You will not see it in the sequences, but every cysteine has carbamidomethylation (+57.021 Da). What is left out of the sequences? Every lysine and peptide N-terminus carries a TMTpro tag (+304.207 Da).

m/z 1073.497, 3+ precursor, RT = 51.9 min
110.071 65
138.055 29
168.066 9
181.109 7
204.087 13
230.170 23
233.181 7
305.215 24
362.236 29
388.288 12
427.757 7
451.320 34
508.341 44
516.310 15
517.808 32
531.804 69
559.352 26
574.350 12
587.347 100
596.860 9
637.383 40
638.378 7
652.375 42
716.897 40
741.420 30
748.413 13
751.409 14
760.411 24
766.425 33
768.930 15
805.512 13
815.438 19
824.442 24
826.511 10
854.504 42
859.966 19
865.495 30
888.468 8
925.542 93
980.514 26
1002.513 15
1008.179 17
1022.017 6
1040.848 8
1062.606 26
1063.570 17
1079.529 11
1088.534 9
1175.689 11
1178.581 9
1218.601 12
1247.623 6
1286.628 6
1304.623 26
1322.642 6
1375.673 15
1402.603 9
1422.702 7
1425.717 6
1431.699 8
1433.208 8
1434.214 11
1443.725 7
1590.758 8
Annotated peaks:
451.320 y1
508.341 y2
637.383 y3
766.425 y4
865.495 y5
980.514 y6
362.236 b1
516.310 b3
587.347 b4
741.420 b6
854.504 b7
925.542 b8
1062.606 b9
531.804 b9++
1175.689 b10
652.375 b11++
716.897 b12++
760.411 b13++
824.442 b14++
859.966 b15++
888.468 b16++
748.413 y4-H2O
1178.581 y8-H3PO4
1402.603 y10-H3PO4
751.409 b13-H2O++
815.438 b14-H2O++
559.352 a4
826.511 a7
1040.848 precursor-H3PO4+++
110.071 H immonium
305.215 intact tag
Top hit: GPGAPGLAHLQESQAGS[Phospho]DT[Phospho]DVEEGK (85%)
Modified residues: phosphorylation on S17 and phosphorylation on T19
Elemental formula: C117[13C]14H212N32[15N]4O53P2
Matched intensity: 71%
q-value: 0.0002
Taxon: Homo sapiens
Precursor neutral mass: 3217.469 Da
Order not shown by the fragments: P2-G3, P5-G6, S17-T19

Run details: The material is from Homo sapiens. Sample conditions: strain: HEC-50B; material: cells; time: 12 days culture; extract: phosphopeptides (Fe-NTA enrichment); mixed conditions: wild type and MAPK14 knockout, 2D monolayer and 3D spheroid; fraction: 3. The enzyme used for digestion was trypsin. The measurements used Orbitrap Exploris 480 as the mass spectrometer and HCD for fragmentation.